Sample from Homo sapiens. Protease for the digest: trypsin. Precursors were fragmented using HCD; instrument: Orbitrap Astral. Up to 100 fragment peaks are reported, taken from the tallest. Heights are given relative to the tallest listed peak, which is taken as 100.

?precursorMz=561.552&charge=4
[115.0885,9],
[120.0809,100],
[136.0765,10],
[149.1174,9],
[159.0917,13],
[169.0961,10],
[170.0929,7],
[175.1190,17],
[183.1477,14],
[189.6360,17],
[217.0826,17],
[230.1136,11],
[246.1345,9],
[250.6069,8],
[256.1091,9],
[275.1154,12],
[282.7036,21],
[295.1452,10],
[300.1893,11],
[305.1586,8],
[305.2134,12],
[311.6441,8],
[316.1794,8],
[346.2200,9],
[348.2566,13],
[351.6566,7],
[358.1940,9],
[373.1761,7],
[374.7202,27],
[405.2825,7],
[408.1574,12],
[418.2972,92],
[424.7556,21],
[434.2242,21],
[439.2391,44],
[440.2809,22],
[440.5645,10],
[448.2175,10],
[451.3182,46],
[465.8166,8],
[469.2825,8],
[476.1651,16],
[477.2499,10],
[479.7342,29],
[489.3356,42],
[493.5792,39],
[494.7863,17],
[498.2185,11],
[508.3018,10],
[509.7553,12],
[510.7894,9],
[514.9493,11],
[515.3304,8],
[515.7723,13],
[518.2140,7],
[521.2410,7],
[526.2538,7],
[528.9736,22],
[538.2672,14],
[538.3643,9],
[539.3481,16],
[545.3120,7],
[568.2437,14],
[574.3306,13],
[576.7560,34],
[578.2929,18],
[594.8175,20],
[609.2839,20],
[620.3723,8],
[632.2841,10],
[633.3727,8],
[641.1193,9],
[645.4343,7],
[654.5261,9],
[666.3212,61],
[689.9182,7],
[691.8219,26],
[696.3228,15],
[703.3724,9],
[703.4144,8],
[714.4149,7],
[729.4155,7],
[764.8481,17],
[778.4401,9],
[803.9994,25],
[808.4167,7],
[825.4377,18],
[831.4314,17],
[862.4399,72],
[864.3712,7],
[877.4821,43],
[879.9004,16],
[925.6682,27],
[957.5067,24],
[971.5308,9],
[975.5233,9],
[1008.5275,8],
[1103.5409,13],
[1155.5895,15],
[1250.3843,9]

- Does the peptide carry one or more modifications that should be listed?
  Yes. Modification entry: a TMTpro tag on the N-terminus.

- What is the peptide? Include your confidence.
  (+304.21)-LAMQEFMILPVGAESFR (99%)

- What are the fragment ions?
  175.1190 y1
538.2672 y4
305.1586 y5^2
666.3212 y6
862.4399 y8
975.5233 y9
418.2972 b1
489.3356 b2
620.3723 b3
877.4821 b5
1155.5895 b7
521.2410 y4-NH3
957.5067 y9-H2O
408.1574 int EFM
120.0809 imm. F
305.2134 whole tag

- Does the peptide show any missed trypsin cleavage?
  No.

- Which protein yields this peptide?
  Gamma-enolase (ENO2, P09104), residues 163 to 179.